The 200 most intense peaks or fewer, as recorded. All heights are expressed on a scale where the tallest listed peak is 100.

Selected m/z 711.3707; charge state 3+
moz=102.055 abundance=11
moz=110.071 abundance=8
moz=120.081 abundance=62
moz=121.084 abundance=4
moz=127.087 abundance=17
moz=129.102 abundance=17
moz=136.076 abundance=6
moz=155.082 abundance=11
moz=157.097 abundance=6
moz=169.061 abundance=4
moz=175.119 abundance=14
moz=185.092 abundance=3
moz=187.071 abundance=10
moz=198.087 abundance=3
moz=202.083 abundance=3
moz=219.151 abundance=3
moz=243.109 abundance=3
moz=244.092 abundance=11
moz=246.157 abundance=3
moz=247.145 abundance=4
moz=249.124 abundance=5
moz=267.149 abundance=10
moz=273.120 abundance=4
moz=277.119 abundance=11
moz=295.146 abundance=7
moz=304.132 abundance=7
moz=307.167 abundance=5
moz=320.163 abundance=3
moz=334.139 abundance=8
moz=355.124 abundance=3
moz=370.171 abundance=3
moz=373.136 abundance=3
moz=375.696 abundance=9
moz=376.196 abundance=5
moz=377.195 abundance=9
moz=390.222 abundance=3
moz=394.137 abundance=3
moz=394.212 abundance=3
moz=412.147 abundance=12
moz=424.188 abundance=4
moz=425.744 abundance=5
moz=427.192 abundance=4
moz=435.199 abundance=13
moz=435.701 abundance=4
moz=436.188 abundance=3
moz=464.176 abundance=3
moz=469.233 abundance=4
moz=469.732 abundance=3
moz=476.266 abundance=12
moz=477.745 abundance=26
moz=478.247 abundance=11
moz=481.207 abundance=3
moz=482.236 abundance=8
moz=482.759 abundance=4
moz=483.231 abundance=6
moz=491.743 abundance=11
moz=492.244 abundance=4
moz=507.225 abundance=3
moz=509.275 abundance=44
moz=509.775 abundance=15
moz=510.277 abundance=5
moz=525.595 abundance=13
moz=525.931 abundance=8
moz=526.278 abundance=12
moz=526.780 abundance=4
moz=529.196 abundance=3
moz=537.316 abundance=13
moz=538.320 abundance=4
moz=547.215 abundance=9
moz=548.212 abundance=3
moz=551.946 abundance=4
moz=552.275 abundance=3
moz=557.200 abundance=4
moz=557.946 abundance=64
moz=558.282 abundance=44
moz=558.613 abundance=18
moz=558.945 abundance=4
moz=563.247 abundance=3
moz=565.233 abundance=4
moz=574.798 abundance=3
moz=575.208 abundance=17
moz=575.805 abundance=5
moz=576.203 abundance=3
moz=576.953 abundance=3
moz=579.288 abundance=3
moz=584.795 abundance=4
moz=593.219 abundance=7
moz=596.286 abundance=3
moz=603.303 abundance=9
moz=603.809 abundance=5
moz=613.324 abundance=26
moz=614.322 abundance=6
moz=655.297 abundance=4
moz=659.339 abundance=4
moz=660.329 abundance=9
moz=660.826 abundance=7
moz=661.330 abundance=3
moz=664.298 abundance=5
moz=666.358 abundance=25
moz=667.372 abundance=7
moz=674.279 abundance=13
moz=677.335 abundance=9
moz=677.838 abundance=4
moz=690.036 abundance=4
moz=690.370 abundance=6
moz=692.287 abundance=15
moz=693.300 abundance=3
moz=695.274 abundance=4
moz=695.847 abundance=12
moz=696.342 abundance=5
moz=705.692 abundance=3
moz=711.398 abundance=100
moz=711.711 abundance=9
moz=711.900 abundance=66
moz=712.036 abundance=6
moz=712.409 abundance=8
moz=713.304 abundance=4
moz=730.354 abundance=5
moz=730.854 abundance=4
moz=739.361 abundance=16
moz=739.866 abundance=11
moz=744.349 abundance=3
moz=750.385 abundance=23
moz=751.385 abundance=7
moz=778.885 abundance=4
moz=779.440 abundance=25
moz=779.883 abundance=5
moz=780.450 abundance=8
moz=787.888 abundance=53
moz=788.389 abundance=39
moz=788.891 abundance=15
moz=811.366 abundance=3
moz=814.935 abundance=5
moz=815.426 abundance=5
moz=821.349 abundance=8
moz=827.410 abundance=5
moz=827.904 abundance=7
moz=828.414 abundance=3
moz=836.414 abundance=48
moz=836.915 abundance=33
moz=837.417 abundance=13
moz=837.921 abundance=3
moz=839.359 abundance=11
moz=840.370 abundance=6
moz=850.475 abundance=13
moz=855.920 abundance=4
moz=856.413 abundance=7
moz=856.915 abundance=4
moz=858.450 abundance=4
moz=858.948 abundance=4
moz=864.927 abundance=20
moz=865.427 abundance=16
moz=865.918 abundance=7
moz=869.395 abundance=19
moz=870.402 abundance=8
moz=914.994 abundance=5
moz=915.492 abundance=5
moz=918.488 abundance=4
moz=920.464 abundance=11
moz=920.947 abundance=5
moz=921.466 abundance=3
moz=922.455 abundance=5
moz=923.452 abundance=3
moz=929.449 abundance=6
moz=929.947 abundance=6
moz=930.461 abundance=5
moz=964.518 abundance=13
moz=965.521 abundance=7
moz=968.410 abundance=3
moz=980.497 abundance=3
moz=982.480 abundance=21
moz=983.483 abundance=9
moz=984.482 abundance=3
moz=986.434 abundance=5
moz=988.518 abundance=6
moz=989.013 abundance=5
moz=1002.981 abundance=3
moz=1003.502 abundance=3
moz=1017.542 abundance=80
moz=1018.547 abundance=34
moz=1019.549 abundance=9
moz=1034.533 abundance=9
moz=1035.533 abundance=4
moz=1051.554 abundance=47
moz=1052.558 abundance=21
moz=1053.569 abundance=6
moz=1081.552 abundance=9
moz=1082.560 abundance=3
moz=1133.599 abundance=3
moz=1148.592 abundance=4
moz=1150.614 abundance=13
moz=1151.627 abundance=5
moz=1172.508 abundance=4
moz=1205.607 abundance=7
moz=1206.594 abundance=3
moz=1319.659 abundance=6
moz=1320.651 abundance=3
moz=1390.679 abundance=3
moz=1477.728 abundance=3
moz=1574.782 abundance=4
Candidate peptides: {"GVM(ox)LSHNNLVSNALESFKR": "high, 99%"}
Source protein: Long-chain-fatty-acid--CoA ligase (Celly_2547, F0RIM0) | Protein's organism: Cellulophaga lytica | Stretches of unproven order: G1-V2, H6-N8, S16-K18
Fragment assignments: 102.055: Imm-E, 110.071: Imm-H, 120.081: Imm-F, 121.084: Imm-F 13C, 129.102: a(2), 157.097: b(2), 175.119: y(1), 273.120: int(SNA), 304.132: b(3), 390.222: y(6)++, 425.744: y(7)++, 435.199: b(8)++, 435.701: b(8)++ 13C, 482.759: y(8)++, 483.231: b(9)-NH3++, 491.743: b(9)++, 492.244: int(ESFK), 526.278: y(9)++, 526.780: y(9)++ 13C, 537.316: y(4), 538.320: y(4) 13C, 575.805: y(10)++, 584.795: b(11)++, 659.339: y(17)+++, 666.358: y(5), 677.335: b(13)++, 677.838: b(13)++ 13C, 690.036: p-CH4SO+++, 690.370: p-CH4SO+++ 13C, 705.692: p-NH3+++, 779.440: y(6), 780.450: y(6) 13C, 814.935: y(14)++, 850.475: y(7), 858.450: y(15)++, 858.948: y(15)++ 13C, 869.395: b(8), 870.402: b(8) 13C, 914.994: y(16)++, 915.492: y(16)++ 13C, 964.518: y(8), 965.521: y(8) 13C, 982.480: b(9), 983.483: b(9) 13C, 984.482: b(9) 13C2, 988.518: y(17)++, 989.013: y(17)++ 13C, 1034.533: y(9)-NH3, 1035.533: y(9)-NH3 13C, 1051.554: y(9), 1052.558: y(9) 13C, 1053.569: y(9) 13C2, 1081.552: b(10), 1082.560: b(10) 13C, 1133.599: y(10)-NH3, 1150.614: y(10), 1151.627: y(10) 13C
Further peaks fit a co-eluting peptide: EGGEGYVFFEGPPSANGMPGIHHVMAR, charge 4, m/z 711.58; its peaks: 187.071: b(2), 244.092: b(3), 246.157: y(2), 373.136: b(4), 377.195: y(3), 476.266: y(4), 593.219: b(6), 613.324: y(5), 692.287: b(7), 750.385: y(6), 839.359: b(8), 1017.542: y(9), 1205.607: y(11), 1390.679: y(13)

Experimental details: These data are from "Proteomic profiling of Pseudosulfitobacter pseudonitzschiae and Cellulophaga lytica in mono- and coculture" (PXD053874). Species in the dataset: Cellulophaga lytica and Pseudosulfitobacter pseudonitzschiae. Recorded for this sample: material: cells from agar colonies; medium: RMAR agar (1.2% agar). The peptides result from digestion with trypsin. Acquisition details: instrument Orbitrap Exploris 480, fragmentation HCD.